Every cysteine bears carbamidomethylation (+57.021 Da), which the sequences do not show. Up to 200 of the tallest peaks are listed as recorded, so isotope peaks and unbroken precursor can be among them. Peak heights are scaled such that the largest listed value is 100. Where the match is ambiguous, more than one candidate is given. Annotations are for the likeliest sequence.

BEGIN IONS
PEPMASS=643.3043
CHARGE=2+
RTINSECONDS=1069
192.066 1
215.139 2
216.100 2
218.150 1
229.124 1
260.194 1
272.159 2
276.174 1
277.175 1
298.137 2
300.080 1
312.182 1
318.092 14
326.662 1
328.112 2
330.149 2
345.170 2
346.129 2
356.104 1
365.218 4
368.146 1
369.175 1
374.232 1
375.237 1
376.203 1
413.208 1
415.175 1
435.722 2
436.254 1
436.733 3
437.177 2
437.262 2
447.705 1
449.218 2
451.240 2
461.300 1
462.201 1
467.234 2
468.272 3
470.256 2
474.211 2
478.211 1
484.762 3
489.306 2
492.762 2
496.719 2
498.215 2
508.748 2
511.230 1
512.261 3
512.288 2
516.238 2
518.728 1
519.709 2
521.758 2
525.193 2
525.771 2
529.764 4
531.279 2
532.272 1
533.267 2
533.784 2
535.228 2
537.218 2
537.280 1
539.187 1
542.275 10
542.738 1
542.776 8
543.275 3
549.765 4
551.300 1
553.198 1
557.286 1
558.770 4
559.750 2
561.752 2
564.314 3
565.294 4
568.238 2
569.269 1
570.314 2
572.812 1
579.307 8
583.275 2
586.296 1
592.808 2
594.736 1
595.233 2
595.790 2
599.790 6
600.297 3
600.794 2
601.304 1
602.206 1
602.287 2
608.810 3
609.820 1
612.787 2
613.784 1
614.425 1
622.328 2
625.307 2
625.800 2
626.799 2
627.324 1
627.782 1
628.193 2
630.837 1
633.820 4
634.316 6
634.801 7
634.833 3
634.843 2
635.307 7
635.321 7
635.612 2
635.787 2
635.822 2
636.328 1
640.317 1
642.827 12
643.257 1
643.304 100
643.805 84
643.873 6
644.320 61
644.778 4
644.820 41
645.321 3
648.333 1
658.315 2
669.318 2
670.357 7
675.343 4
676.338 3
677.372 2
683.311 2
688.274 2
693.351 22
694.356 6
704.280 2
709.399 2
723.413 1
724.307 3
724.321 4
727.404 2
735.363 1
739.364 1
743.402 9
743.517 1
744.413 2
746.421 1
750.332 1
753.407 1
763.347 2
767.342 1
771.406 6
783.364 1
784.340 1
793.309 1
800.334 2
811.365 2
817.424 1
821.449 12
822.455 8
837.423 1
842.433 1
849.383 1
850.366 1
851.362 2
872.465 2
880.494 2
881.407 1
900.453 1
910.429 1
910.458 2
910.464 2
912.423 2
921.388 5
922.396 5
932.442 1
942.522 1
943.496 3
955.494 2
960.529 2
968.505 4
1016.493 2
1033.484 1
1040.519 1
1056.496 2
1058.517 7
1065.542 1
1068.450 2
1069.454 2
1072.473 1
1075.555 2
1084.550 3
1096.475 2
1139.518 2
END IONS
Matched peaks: {"218.150": "y2 +AK", "365.218": "y3 +F", "436.254": "y4 +A", "564.314": "y5 +Q", "693.351": "y6 +E", "821.449": "y7 +K", "484.762": "y8²⁺ +F", "542.275": "y9²⁺ +D", "599.790": "y10²⁺ +D", "318.092": "b3 +SDD", "850.366": "b7", "921.388": "b8 +A", "1068.450": "b9 +F", "675.343": "y6-H2O", "1065.542": "y9-H2O", "533.267": "y9-H2O²⁺", "300.080": "b3-H2O", "704.280": "b6-H2O", "643.304": "parent²⁺", "542.776": "y9²⁺ 13C", "543.275": "y9²⁺ 13C2", "600.297": "y10²⁺ 13C", "600.794": "y10²⁺ 13C2", "643.805": "parent²⁺ 13C", "694.356": "y6 13C", "822.455": "y7 13C", "922.396": "b8 13C", "1069.454": "b9 13C"}
Best hit: SDDFKEQAFAK (99%)
Formula: C57H84N14O20; Error: -3.6 ppm; Intensity explained: 40%; Cleavages seen: 9 of 10; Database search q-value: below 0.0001

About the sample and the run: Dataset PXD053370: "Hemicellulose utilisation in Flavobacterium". The specimen is from Flavobacterium sp. F52. Digestion of the proteins employed trypsin. Instrument = Orbitrap Fusion.